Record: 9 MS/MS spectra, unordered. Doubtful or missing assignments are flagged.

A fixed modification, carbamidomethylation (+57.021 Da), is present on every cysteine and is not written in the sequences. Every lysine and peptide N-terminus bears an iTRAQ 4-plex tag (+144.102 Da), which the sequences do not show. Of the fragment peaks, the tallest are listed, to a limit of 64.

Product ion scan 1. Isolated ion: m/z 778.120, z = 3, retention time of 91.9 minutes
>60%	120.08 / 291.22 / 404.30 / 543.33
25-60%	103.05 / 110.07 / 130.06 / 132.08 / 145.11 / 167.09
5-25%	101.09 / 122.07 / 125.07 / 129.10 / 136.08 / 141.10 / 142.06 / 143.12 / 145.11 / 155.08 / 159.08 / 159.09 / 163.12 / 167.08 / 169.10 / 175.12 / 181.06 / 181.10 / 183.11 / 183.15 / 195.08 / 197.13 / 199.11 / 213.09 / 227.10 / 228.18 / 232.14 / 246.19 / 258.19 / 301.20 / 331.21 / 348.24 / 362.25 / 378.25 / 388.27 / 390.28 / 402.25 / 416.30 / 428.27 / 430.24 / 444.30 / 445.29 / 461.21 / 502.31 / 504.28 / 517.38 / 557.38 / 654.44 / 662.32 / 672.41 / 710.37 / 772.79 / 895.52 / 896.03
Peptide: ILGDPEALRDLLNNHILK, highly likely, 90%
Modifications: only the fixed ones | Species: Homo sapiens | Precursor neutral mass: 2331.338 Da
Peak identities: 110.07: immonium H | 145.11: tag ion | 258.19: b1 | 291.22: y1 | 404.30: y2 | 517.38: y3 | 543.33: b4 | 654.44: y4 | 895.52: y14++ | 896.03: y14++ iso1

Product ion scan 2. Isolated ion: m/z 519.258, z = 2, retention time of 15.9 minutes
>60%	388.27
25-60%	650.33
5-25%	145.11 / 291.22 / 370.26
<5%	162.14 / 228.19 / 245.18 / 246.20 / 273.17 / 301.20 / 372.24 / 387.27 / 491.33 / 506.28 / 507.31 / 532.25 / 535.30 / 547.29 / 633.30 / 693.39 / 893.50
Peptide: GTNDSLMR, about even, 60% / something unlisted, about even, 40%
Precursor neutral mass: 1036.501 Da
Peak identities: 506.28: y4 | 532.25: b4

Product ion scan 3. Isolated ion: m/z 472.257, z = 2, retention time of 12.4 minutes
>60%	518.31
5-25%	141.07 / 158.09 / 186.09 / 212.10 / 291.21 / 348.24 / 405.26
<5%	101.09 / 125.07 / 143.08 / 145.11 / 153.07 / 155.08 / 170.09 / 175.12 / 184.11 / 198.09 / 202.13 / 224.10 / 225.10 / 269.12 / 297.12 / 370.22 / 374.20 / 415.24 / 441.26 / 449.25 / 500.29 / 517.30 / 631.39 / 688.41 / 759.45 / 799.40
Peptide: GEIGNPGR, highly likely, 90%
Modifications: only the fixed ones | Species: Homo sapiens | Precursor neutral mass: 942.499 Da
Peak identities: 145.11: tag ion | 158.09: y1-NH3 | 175.12: y1 | 202.13: b1

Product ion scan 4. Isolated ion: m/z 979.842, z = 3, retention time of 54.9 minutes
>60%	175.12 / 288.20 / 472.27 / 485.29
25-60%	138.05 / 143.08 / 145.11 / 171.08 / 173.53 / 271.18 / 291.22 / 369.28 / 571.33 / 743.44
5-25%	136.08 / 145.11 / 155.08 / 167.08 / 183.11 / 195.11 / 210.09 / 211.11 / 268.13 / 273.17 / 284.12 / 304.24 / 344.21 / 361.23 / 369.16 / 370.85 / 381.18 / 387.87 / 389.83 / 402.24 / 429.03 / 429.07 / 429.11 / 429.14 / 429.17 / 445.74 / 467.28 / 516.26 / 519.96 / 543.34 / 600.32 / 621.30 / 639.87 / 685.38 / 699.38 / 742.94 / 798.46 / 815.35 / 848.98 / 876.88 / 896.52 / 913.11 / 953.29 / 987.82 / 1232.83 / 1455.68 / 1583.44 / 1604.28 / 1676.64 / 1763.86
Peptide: QAQVNLTVVDKPDPPAGTPCASDIR, highly likely, 90%
Modifications: only the fixed ones | Species: Homo sapiens | Precursor neutral mass: 2936.504 Da
Peak identities: 145.11: tag ion | 175.12: y1 | 271.18: y2-NH3 | 273.17: b1 | 288.20: y2 | 344.21: b2 | 381.18: internal-DPPA | 472.27: b3 | 485.29: internal-DKP | 543.34: a4 | 571.33: b4 | 600.32: internal-DKPD | 621.30: y12++ | 685.38: b5 | 742.94: b11++ | 798.46: b6 | 848.98: b13++

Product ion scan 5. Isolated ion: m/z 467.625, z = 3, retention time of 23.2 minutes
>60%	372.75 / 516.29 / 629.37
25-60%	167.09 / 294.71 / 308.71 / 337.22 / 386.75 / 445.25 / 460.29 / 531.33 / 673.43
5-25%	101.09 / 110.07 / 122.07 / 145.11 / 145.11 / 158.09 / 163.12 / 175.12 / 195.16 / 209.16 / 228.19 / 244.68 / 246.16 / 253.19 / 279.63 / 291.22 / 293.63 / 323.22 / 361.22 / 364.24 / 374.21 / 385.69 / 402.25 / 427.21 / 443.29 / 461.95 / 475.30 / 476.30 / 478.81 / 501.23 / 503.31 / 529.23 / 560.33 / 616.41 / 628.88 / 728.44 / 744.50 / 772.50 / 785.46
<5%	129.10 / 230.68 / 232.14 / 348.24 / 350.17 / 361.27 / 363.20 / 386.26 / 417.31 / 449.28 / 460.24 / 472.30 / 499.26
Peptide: KAQGVLAAQAR, almost certain, 99%
Modifications: only the fixed ones | Species: Homo sapiens | Precursor neutral mass: 1399.853 Da
Peak identities: 158.09: y1-NH3 | 175.12: y1 | 209.16: b1++ | 244.68: b2++ | 246.16: y2 | 308.71: b3++ | 337.22: b4++ | 374.21: y3 | 386.75: b5++ | 417.31: b1 | 443.29: b6++ | 445.25: y4 | 461.95: p-NH3+++ | 478.81: b7++ | 499.26: y5-NH3 | 516.29: y5 | 616.41: b3 | 629.37: y6 | 673.43: b4 | 728.44: y7 | 744.50: a5 | 772.50: b5 | 785.46: y8

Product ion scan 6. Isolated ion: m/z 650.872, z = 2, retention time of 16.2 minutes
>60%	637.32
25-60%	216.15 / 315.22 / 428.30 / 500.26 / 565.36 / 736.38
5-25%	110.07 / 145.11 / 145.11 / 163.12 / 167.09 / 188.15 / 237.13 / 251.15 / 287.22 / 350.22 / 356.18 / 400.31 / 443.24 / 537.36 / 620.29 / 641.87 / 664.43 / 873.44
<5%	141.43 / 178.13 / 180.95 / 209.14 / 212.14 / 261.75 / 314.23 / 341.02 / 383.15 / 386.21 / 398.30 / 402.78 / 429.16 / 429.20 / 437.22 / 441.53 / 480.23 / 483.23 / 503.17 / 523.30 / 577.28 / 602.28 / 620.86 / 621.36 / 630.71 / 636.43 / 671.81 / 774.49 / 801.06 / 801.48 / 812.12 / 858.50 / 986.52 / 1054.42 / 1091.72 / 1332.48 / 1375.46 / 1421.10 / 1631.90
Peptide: AVLHVHGGGGPR, almost certain, 99%
Modifications: only the fixed ones | Species: Homo sapiens | Precursor neutral mass: 1299.729 Da
Peak identities: 110.07: immonium H | 145.11: tag ion | 188.15: a1 | 209.14: internal-HV-CO | 216.15: b1 | 237.13: internal-HV | 251.15: internal-LH | 287.22: a2 | 315.22: b2 | 350.22: internal-VLH | 386.21: y4 | 400.31: a3 | 428.30: b3 | 437.22: y9++ | 443.24: y5 | 483.23: y6-NH3 | 500.26: y6 | 537.36: a4 | 565.36: b4 | 620.29: y7-NH3 | 636.43: a5 | 637.32: y7 | 641.87: p-H2O++ | 664.43: b5 | 736.38: y8 | 801.48: b6 | 858.50: b7 | 873.44: y9 | 986.52: y10

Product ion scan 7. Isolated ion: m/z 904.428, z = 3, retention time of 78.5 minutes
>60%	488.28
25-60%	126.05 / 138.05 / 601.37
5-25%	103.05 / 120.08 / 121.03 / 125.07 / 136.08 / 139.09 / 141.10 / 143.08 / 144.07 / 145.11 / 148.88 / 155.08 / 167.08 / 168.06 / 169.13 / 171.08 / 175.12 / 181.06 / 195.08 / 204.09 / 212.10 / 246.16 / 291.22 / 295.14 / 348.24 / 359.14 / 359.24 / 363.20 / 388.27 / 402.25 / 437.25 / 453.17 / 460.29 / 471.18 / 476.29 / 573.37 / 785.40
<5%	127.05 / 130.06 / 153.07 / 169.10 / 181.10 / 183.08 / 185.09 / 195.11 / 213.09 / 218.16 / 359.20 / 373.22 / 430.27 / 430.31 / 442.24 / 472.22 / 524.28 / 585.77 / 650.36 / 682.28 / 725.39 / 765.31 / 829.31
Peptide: TLEIPGNSDPNM(ox)IPDGDFNSYVR, highly likely, 90%
Modifications: oxidation on M12 | Precursor neutral mass: 2710.262 Da
Peak identities: 120.08: immonium F | 136.08: immonium Y | 145.11: tag ion | 175.12: y1 | 218.16: a1 | 246.16: b1 | 359.14: internal-PNM(ox) | 359.24: b2 | 437.25: y3 | 460.29: a3 | 471.18: internal-PGNSD | 472.22: internal-PNM(ox)I | 488.28: b3 | 524.28: y4 | 573.37: a4 | 601.37: b4 | 785.40: y6

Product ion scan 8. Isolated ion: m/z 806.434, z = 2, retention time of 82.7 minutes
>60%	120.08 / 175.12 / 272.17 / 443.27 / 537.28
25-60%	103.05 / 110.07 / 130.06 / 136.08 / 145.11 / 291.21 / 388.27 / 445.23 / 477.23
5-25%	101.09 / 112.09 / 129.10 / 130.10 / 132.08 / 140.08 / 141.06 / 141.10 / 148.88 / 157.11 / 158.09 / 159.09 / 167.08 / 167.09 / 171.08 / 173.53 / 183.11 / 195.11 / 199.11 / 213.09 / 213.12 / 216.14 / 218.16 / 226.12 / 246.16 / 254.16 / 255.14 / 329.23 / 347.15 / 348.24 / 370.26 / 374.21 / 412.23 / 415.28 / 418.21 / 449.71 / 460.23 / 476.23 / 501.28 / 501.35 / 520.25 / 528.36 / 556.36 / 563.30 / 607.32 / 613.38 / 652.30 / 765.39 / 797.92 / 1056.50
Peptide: ALNLGYALDYAQR, almost certain, 99%
Modifications: only the fixed ones | Species: Homo sapiens | Precursor neutral mass: 1610.853 Da
Peak identities: 112.09: immonium R-NH3 | 136.08: immonium Y | 145.11: tag ion | 157.11: y1-H2O | 158.09: y1-NH3 | 175.12: y1 | 216.14: b1 | 329.23: b2 | 374.21: y3 | 415.28: a3 | 443.27: b3 | 520.25: y4-NH3 | 528.36: a4 | 537.28: y4 | 556.36: b4 | 613.38: b5 | 652.30: y5 | 765.39: y6 | 797.92: p-NH3++ | 1056.50: y9

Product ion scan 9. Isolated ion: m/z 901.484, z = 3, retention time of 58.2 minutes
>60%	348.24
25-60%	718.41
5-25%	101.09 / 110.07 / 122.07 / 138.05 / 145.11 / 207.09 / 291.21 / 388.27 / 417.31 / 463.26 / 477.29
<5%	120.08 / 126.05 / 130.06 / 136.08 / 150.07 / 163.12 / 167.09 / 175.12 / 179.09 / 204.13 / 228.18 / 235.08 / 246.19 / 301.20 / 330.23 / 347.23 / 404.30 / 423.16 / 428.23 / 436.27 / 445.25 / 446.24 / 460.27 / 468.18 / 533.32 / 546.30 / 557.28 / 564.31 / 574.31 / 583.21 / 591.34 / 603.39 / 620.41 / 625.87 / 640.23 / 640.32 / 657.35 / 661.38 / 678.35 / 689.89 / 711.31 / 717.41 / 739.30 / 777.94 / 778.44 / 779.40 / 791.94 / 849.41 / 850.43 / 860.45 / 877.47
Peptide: KWDPYKQGFGNVATNTDGK, almost certain, 99%
Modifications: only the fixed ones | Species: Homo sapiens | Precursor neutral mass: 2701.430 Da
Peak identities: 120.08: immonium F | 136.08: immonium Y | 145.11: tag ion | 291.21: y1 | 330.23: y2-H2O | 348.24: y2 | 417.31: b1 | 436.27: internal-YK | 445.25: y3-H2O | 446.24: y3-NH3 | 463.26: y3 | 533.32: internal-PYK | 546.30: y4-H2O | 564.31: y4 | 603.39: b2 | 625.87: b6++ | 661.38: internal-PYKQ | 678.35: y5 | 689.89: b7++ | 718.41: b3 | 779.40: y6 | 791.94: b9++ | 850.43: y7 | 877.47: b11++

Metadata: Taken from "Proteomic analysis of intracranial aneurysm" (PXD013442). Sampled organism(s): Homo sapiens. Recorded for this sample: material: brain vessel tissue; groups in itraq mix: control and three intracranial aneurysm subgroups (pooled). Proteins were digested with trypsin. How were the spectra acquired? On LTQ Orbitrap, using HCD.